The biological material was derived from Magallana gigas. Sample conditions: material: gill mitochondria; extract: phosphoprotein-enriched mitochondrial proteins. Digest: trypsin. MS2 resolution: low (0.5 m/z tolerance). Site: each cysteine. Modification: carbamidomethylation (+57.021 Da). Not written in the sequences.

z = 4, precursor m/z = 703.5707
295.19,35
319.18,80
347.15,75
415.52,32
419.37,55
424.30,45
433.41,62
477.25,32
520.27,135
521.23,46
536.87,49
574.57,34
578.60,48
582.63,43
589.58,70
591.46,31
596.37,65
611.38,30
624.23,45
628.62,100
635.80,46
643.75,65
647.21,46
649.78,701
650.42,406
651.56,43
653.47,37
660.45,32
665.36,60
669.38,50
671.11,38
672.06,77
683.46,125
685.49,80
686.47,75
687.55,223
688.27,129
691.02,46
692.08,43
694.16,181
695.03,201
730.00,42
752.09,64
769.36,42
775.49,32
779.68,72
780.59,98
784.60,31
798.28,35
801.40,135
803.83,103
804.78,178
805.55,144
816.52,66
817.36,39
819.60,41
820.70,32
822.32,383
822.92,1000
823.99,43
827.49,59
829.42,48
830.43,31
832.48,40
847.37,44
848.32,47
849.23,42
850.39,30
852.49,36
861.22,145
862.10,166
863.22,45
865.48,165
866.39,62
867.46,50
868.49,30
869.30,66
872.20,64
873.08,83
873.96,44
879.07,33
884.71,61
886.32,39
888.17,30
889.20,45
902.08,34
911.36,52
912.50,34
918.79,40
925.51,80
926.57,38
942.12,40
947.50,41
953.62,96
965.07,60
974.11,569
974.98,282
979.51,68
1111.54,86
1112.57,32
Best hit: CWGGYKIPGAYGDTEM(ox)FTEEDIKK
Est. probability: 0.99
Modified residues: oxidation on M16
Mass error: -1.1 ppm
Backbone bonds with an ion: 9 of 23
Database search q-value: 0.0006
Neutral mass: 2810.254 Da
Order not shown by the fragments: C1-W2, G4-Y5, G9-A10, G12-D13, T14-K24
Marked peaks:
649.78: y17^3+
974.11: y17^2+
822.32: y22^3+
687.55: y18^3+
694.16: y11^2+
865.48: b7
861.22: y14^2+
520.27: y13^3+
803.83: y21^3+
319.18: a2
925.51: y16^2+
347.15: b2
866.39: b7 13C
624.23: b5